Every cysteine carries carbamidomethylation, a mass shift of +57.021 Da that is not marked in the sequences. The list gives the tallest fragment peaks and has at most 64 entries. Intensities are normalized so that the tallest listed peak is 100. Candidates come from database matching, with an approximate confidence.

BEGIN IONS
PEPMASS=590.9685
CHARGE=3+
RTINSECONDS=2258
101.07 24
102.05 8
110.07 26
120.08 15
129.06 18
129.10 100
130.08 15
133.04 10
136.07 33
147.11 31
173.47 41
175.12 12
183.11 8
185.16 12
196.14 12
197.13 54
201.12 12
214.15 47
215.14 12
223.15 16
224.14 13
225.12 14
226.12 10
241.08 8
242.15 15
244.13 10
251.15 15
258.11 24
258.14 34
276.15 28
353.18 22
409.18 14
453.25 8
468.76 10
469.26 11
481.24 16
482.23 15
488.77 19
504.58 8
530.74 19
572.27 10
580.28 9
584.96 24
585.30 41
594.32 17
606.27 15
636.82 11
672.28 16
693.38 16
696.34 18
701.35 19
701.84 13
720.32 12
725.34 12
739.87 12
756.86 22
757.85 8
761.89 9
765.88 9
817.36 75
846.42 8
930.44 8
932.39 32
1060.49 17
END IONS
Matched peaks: 147.11 = y1, 276.15 = y2, 606.27 = y5, 720.32 = y6, 817.36 = y7, 409.18 = y7(2+), 932.39 = y8, 1060.49 = y9, 530.74 = y9(2+), 580.28 = y10(2+), 636.82 = y11(2+), 701.35 = y12(2+), 242.15 = b2, 129.10 = y1-18, 130.08 = y1-17, 258.14 = y2-18, 756.86 = y13-17(2+), 224.14 = b2-18, 225.12 = b2-17, 353.18 = b3-17, 481.24 = b4-18, 482.23 = b4-17, 594.32 = b5-18, 468.76 = b8-18(2+), 101.07 = a1, 214.15 = a2, 584.96 = p-18(3+), 244.13 = int(KD), 258.11 = int(QE), 102.05 = imm E, 469.26 = b8-18(2+) iso1, 585.30 = p-18(3+) iso1
Best candidate: QIQELVKDPNTNDEK (prob. 99%)
Modified residues: none
Molecular formula: C74H123N21O29
Precursor error: +2.3 ppm
Explained intensity: 61%
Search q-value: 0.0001
Observed mass: 1769.884 Da
Stretches of unproven order: Q1-I2, T11-D13

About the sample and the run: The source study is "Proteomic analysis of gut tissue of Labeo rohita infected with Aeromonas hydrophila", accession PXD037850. The specimen is from Labeo rohita. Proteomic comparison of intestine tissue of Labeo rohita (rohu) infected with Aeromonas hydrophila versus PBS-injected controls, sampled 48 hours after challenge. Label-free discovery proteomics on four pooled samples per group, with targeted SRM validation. The sample: material: intestine tissue; treatment: vehicle (PBS injection); time: 48 hours post infection. The protease here was trypsin. Fragment spectra were generated by HCD and measured on Orbitrap Fusion.